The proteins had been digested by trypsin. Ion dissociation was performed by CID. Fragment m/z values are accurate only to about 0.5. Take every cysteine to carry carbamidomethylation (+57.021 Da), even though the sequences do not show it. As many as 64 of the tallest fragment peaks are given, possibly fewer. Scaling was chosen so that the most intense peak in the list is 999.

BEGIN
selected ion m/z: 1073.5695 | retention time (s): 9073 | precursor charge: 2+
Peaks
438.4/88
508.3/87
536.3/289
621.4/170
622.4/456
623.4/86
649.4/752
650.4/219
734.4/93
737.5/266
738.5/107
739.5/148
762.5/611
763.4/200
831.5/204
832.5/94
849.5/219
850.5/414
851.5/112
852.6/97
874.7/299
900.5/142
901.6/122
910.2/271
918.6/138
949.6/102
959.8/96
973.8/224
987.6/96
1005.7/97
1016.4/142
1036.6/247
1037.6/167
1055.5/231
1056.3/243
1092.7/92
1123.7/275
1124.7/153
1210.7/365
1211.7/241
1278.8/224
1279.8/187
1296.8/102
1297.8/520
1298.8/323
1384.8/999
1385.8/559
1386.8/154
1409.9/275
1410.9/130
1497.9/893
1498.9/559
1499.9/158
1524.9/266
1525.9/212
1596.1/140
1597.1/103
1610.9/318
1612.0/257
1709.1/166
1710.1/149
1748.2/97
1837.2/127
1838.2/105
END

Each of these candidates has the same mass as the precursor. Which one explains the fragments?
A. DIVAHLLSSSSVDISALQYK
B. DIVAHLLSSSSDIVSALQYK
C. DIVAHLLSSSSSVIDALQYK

C fits best.

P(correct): 99%
Ion assignments:
438.4	y3
622.4	y5
737.5	y6
850.5	y7
949.6	y8
1036.6	y9
1123.7	y10
1210.7	y11
1297.8	y12
1384.8	y13
1497.9	y14
1610.9	y15
874.7	y16++
959.8	y18++
1016.4	y19++
536.3	b5
649.4	b6
762.5	b7
849.5	b8
1296.8	b13
1409.9	b14
1524.9	b15
1596.1	b16
1709.1	b17
1837.2	b18
831.5	b8-H2O
918.6	b9-H2O
1005.7	b10-H2O
1092.7	b11-H2O
1278.8	b13-H2O
508.3	a5
621.4	a6
910.2	y17++ or b18-H2O++
623.4	y5 13C
650.4	b6 13C
738.5	y6 13C
763.4	b7 13C
851.5	y7 13C
1037.6	y9 13C
1124.7	y10 13C
1211.7	y11 13C
1279.8	b13-H2O 13C
1298.8	y12 13C
1385.8	y13 13C
1410.9	b14 13C
1498.9	y14 13C
1525.9	b15 13C
1597.1	b16 13C
1612.0	y15 13C
1710.1	b17 13C
1838.2	b18 13C